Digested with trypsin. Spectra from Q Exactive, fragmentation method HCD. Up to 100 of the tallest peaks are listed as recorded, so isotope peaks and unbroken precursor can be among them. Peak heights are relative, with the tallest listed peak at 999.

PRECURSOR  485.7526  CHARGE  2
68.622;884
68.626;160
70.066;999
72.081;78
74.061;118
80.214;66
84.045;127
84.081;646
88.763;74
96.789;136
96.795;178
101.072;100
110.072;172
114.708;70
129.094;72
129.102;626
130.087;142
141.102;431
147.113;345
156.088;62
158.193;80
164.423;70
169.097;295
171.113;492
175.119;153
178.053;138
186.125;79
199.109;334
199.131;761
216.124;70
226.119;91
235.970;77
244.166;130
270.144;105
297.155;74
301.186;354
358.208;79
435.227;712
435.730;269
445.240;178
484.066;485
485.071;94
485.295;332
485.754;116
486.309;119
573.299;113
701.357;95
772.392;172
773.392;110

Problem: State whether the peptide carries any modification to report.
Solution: The answer is no.

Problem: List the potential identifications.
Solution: TPAQQSGPGK, near certain, 99%

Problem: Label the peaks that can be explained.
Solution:
immonium P: 70.066
y9 2+: 435.227
immonium K-NH3: 84.081
y1-H2O: 129.102
a2: 171.113
y3: 301.186
y1: 147.113
b2: 199.109
y9 2+ 13C: 435.730
y5: 445.240
y8: 772.392
y1-NH3: 130.087
immonium Q-NH3: 84.045
a1: 74.061
parent 2+: 485.754
y6: 573.299
y8 13C: 773.392
b3: 270.144
immonium Q: 101.072
y7: 701.357
y2-H2O: 186.125
y4: 358.208
int PAQ: 297.155

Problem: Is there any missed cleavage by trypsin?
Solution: There are none.

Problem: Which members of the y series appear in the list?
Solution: y1, y3, y4, y5, y6, y7, y8 and y9.

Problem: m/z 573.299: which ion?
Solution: The peak at m/z 573.299 belongs to y6, i.e. the last 6 residues (QSGPGK), charge 1+.